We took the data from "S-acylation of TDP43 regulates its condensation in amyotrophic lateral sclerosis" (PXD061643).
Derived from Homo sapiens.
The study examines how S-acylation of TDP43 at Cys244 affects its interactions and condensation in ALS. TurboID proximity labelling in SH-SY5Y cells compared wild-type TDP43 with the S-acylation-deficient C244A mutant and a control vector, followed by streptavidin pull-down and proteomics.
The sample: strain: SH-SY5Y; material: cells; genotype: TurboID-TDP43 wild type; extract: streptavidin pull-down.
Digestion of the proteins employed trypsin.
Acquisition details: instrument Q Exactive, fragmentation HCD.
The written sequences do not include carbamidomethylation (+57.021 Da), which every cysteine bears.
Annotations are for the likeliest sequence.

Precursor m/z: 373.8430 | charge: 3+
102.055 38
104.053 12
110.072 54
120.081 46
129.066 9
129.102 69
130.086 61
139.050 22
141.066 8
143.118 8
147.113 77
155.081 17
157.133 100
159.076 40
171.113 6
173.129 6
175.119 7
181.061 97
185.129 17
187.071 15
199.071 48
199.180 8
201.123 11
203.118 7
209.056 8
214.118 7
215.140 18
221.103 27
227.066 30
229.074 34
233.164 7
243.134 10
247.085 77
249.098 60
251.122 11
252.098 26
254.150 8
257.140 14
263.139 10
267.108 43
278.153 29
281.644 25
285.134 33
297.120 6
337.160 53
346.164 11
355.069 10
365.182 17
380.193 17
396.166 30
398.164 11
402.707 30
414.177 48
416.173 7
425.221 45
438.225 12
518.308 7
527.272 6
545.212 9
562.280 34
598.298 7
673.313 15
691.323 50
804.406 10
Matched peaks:
y(1)	147.11
y(2)	278.15
y(3)	425.22
y(4)	562.28
y(4)++	281.64
y(5)	691.32
y(5)++	346.16
y(6)	804.41
y(6)++	402.71
y(7)++	438.23
y(1)-H2O	129.10
y(1)-NH3	130.09
y(5)-H2O	673.31
y(5)-H2O++	337.16
b(2)-H2O	227.07
a(1)	102.06
internal-IEH	380.19
internal-EHF-H2O	396.17
internal-EHF	414.18
internal-HFM	416.17
immonium M	104.05
immonium H	110.07
immonium F	120.08
Peptide: EDAIEHFMK
Conf.: very strong, 99%
Mods: none; Molecular formula: C49H74N12O16S; Theoretical neutral mass: 1118.5066 Da; Matched intensity: 47%; Bonds covered: 7 of 8; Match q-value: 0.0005; Source protein: Poly [ADP-ribose] polymerase 1 (PARP1, P09874); Residues: 608-616; Organism: Homo sapiens; Measured neutral mass: 1118.507 Da